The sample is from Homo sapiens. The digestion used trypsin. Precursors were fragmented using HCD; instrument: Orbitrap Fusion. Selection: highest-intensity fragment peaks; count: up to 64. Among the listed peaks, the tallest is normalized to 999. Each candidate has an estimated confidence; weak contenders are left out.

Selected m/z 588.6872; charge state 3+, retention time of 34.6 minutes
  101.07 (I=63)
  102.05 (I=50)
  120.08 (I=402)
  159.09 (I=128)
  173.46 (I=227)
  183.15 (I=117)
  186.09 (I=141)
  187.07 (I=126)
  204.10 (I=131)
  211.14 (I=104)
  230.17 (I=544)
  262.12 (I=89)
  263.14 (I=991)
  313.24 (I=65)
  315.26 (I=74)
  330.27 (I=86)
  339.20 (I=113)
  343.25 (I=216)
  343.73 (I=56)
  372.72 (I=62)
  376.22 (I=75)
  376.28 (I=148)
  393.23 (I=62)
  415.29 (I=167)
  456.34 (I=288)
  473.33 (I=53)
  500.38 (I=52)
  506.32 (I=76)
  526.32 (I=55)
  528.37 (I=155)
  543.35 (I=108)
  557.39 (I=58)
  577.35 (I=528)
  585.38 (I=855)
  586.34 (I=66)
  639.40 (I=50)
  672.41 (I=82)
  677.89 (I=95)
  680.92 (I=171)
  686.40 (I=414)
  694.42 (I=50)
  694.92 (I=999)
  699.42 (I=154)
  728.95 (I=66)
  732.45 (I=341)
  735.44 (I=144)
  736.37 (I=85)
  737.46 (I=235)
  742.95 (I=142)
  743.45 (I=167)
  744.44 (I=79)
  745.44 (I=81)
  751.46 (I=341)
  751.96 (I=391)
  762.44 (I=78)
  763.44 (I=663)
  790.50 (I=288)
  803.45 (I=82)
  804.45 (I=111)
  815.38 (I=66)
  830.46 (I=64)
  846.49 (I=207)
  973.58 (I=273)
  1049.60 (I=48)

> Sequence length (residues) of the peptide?
Length: 11 residues.

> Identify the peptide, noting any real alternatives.
1. [TMT6plex]-LLEFNQGK[TMT6plex]LPF (prob. 99%)

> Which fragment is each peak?
mz,ion
101.07,imm. Q
102.05,imm. E
120.08,imm. F
183.15,internal-LP-CO
186.09,internal-QG
211.14,internal-LP
230.17,cleaved tag
262.12,internal-FN
263.14,y2
315.26,a1
343.25,b1
376.22,y3
415.29,internal-GK[TMT6plex]
456.34,b2
528.37,internal-GK[TMT6plex]L
543.35,internal-QGK[TMT6plex]
557.39,a3
585.38,b3
686.40,b8-NH3++
694.92,b8++
732.45,b4
742.95,b9-NH3++
743.45,b9-NH3++ M+1
751.46,b9++
751.96,b9++ M+1
790.50,y5
846.49,b5

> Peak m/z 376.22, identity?
m/z 376.22, ion y3, the last 3 residues (LPF), charge 1+.